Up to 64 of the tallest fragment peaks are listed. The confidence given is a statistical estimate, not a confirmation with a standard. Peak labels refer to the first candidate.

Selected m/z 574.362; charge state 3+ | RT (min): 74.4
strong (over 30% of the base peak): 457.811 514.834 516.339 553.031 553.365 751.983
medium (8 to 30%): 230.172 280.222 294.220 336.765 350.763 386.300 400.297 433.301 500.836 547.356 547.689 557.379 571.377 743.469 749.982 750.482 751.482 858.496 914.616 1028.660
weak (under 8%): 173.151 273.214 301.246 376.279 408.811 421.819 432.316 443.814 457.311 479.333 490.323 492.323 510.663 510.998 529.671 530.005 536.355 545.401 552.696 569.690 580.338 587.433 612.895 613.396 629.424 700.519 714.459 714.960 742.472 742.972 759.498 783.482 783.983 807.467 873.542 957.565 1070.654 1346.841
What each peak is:
457.811 b4++
553.031 precursor-CH4SO+++
516.339 y3-CH4SO+
514.834 b5++
743.469 y5-CH4SO+
230.172 cleaved tag
433.301 y2+
350.763 b2++
294.220 b1++
571.377 b6++
400.297 b3++
858.496 y6-CH4SO+
1028.660 b5+
914.616 b4+
629.424 y4-CH4SO+
587.433 b1+
376.279 y1+
580.338 y3+
957.565 y7-CH4SO+
1070.654 y8-CH4SO+
700.519 b2+
807.467 y5+
ID: [TMT6plex]-K[TMT6plex]IVDNLM[Oxidation]GK[TMT6plex]
Reliability: high
Alternative assignments: none close
PTMs: a TMT 6/10/11-plex tag on the N-terminus, a TMT 6/10/11-plex tag on K1, oxidation on M7 and a TMT 6/10/11-plex tag on K9
Formula: C68[13C]12H140N15[15N]3O20S
Matched intensity: 47%
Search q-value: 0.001
Order not fixed by the main ion series: none

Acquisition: Sample organism: Desulfitobacterium hafniense DCB-2. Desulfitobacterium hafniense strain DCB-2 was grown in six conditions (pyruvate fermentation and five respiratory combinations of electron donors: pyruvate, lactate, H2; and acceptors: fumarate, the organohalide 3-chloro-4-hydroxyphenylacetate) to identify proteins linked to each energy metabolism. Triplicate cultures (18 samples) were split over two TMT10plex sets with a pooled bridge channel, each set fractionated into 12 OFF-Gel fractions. Conditions of this sample: strain: DCB-2; material: cells; extract: OFF-Gel peptide fraction; fraction: 11. The proteins were cleaved with trypsin. Fragmentation by HCD; spectra measured on Orbitrap Fusion Lumos.